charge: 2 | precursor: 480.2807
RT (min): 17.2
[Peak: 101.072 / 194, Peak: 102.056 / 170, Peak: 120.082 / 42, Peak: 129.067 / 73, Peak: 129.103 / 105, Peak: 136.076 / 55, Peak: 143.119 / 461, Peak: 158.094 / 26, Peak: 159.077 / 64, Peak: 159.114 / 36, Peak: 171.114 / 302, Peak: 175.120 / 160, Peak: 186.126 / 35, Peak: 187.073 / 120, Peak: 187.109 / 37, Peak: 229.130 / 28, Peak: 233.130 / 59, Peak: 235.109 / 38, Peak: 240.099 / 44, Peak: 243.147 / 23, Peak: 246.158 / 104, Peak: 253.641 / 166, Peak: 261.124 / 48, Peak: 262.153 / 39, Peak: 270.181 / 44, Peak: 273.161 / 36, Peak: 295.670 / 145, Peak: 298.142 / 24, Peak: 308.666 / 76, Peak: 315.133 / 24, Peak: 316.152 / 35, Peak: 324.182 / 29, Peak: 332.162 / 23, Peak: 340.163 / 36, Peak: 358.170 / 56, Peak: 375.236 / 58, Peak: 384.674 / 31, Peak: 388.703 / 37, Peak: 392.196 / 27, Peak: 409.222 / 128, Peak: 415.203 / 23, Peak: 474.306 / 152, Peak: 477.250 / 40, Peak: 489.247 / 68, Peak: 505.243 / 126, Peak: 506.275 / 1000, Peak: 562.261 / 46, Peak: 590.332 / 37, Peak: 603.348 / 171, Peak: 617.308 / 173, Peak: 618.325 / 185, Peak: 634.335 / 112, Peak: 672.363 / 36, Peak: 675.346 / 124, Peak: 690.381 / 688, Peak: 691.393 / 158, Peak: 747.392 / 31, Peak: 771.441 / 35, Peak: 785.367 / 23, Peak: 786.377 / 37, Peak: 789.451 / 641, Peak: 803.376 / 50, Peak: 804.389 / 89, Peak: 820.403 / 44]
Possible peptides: {"AVVSEVLSR": "very high, 99%"}
PTMs: none; Mass error: +2.2 ppm; Share of listed intensity explained: 41%; Cleavages seen: 7 of 8; Source protein: BON domain protein (DEACI_2082, A0A8S0Y300); Observed mass: 958.547 Da; Order not fixed by the main ion series: A1-V2
Peak identities: y6 (690.38), y7 (789.45), a2 (143.12), b2 (171.11), y5 (603.35), immonium E (102.06), y1 (175.12), y4 (474.31), y3 (375.24), b3 (270.18), y2 (262.15), y7-18 (771.44), internal VSE (316.15), y1-17 (158.09), internal VSE-18 (298.14)
Apparently also in the isolation window: GGKDFLGEQPYAR (3+), giving b3 (243.15), y2 (246.16), y3 (409.22), b5 (505.24), y4 (506.28), b6 (618.33), y5 (634.34), b7 (675.35), b8 (804.39), y7 (820.40)

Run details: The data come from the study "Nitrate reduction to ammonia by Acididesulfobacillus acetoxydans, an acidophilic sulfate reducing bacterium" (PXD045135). Sample from Acididesulfobacillus acetoxydans. Experimental condition: strain: DSM 29876; material: cells; medium: anoxic basal medium with glycerol and yeast extract; time: mid-exponential phase; treatment: nitrate as electron acceptor (20 mM nitrate). Enzymatic digestion was performed using trypsin. Acquisition: HCD on Orbitrap Exploris 480.